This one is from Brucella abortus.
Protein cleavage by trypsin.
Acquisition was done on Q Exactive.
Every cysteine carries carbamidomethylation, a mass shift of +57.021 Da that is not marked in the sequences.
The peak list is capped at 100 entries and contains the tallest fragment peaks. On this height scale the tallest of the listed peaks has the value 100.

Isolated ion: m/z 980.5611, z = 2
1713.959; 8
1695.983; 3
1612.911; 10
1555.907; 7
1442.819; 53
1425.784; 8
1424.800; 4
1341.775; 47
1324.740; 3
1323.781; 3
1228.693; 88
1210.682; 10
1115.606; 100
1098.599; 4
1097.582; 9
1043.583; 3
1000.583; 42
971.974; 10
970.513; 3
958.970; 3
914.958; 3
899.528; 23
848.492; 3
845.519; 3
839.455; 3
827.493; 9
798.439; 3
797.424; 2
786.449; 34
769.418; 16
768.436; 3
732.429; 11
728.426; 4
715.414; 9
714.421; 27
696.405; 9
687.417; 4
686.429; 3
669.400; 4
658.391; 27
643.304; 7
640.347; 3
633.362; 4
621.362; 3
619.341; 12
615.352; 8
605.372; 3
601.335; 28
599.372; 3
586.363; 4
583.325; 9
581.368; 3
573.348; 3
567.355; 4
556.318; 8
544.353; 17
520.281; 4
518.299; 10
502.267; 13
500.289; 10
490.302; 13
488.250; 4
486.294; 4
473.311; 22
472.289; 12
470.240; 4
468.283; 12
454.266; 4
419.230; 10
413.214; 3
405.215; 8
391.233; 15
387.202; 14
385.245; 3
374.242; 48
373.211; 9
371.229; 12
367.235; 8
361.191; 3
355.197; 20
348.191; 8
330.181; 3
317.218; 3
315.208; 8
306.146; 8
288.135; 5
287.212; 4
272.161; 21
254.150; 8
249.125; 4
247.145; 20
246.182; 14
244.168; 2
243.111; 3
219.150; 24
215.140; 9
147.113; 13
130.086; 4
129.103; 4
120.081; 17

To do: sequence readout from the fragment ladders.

Precursor m/z 980.5611 at 2+ works out to 1959.108 Da neutral mass.

Stepping through the y ions from the C-terminus, beginning from water plus a proton (19.018):
y1 147.113: +128.095 = K
y2 246.182: +99.069 = V
y3 317.218: +71.036 = A
y4 374.242: +57.024 = G
y5 473.311: +99.069 = V
y6 544.353: +71.042 = A
y7 658.391: +114.038 = N
y8 786.449: +128.058 = Q
y9 899.528: +113.079 = L/I
y10 1000.583: +101.055 = T
y11 1115.606: +115.023 = D
y12 1228.693: +113.087 = L/I
y13 1341.775: +113.082 = L/I
y14 1442.819: +101.044 = T
y15 1555.907: +113.088 = L/I
y16 1612.911: +57.004 = G
y17 1713.959: +101.048 = T
Last y ion to whole peptide (MH+): 246.16 = a gap, perhaps F + V

b-ion series, N-terminus onward, starting at 1.007 (a proton):
b2 247.145: +246.138 = a gap, perhaps F + V
b3 348.191: +101.046 = T
b4 405.215: +57.024 = G
b5 518.299: +113.084 = L/I
b6 619.341: +101.042 = T
b7 732.429: +113.088 = L/I
b8 845.519: +113.090 = L/I

From these steps alone: <gap 246.138>TGLTLLDTLQNAVGAVK. Mass does not tell L from I, so L stands for either.

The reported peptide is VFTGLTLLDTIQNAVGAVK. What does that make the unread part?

Gap 246.138 -> VF (246.137)
Total: 1959.104 Da calculated, 1959.108 Da from the precursor.

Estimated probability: 99%
Labelled peaks:
y11	1115.606
y12	1228.693
y14	1442.819
y4	374.242
y13	1341.775
y10	1000.583
y8	786.449
b6-H2O	601.335
b7-H2O	714.421
y7	658.391
a2	219.150
y9	899.528
y5	473.311
internal TGL	272.161
b2	247.145
y6	544.353
F immonium	120.081
y8-NH3	769.418
y2	246.182
b4-H2O	387.202
a5	490.302
y1	147.113
b6	619.341
b7	732.429
y12-H2O	1210.682
internal FTGL	419.230
b5-H2O	500.289
b5	518.299
y16	1612.911
y11-H2O	1097.582
internal LT	215.140
b8-H2O	827.493
internal TGLT	373.211
internal FTG	306.146
y17	1713.959
y14-NH3	1425.784
b4	405.215
internal TGL-H2O	254.150
b3	348.191
y15	1555.907
internal FTG-H2O	288.135
internal FT	249.125
y11-NH3	1098.599
y1-NH3	130.086
y1-H2O	129.103
y14-H2O	1424.800
b10-H2O	1043.583
internal QN	243.111
b8	845.519
internal GLTL	385.245
internal QNAV	413.214
y13-H2O	1323.781
y13-NH3	1324.740
y17-H2O++	848.492
y3	317.218
y17-H2O	1695.983
b3-H2O	330.181